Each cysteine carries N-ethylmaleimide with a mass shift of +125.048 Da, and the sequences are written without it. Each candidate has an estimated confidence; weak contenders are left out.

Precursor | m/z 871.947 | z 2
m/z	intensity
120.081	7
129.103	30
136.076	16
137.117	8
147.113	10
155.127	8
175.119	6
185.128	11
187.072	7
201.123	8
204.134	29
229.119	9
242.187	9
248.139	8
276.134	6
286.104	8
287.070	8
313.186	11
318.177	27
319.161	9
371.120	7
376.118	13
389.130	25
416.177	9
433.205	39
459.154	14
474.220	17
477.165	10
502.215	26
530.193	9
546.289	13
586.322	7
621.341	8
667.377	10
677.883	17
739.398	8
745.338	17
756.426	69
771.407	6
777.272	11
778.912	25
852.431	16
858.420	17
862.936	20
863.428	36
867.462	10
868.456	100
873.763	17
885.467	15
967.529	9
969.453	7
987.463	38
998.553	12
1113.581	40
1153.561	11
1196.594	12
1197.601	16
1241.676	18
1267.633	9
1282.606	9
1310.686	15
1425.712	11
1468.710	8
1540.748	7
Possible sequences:
1. ADSDLKDLEPLIDNGK [99%]
Mods: none | Monoisotopic mass: 1741.8734 Da | Bonds covered: 12 of 15 | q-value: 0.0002 | Observed mass: 1741.879 Da | Residues the ladder does not order: A1-D2, S3-D4, P10-L11
Peaks accounted for: 756.43 = y7, 1113.58 = y10, 433.21 = y4, 987.46 = b9, 863.43 = p-NH3²⁺, 129.10 = y1-H2O, 204.13 = y2, 318.18 = y3, 502.22 = b5, 778.91 = y14²⁺, 389.13 = b4, 862.94 = p-H2O²⁺, 1241.68 = y11, 858.42 = b8, 677.88 = y12²⁺, 474.22 = a5, 745.34 = b7, 1197.60 = b11, 1310.69 = b12, 885.47 = y8, 546.29 = y5, 998.55 = y9, 1425.71 = b13, 147.11 = y1, 867.46 = y8-H2O, 242.19 = LK internal, 229.12 = DL internal, 416.18 = y4-NH3, 621.34 = y11²⁺, 739.40 = y7-NH3, 201.12 = DL-CO internal, 969.45 = b9-H2O, 371.12 = b4-H2O, 187.07 = b2

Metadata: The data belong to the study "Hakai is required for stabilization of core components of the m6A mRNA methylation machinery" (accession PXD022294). The specimen is from Drosophila melanogaster. Experimental condition: strain: S2R+; material: cells; silac mix: Hakai knockdown (heavy) vs lacZ control knockdown (light), forward. The proteins were cleaved with trypsin. Run on Q Exactive Plus, fragmented with HCD.